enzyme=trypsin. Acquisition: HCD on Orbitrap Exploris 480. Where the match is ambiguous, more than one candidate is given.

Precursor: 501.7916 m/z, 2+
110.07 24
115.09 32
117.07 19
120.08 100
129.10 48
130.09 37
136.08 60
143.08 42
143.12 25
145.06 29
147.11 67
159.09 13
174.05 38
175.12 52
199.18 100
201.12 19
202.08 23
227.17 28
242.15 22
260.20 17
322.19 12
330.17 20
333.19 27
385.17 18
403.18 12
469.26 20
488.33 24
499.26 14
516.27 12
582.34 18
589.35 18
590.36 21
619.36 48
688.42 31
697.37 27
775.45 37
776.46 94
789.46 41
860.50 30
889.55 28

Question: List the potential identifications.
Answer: AAAGLMSLLR [confident, 99%]

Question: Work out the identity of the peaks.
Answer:
mz,ion
175.12,y1
619.36,y5
143.08,b2
789.46,y7
115.09,a2
860.50,y8
697.37,b8-H2O
242.15,internal-AGL

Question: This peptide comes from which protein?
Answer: Isoform 2 of Cell division cycle protein 27 homolog (Cdc27, A2A6Q5-2), residues 464 to 473.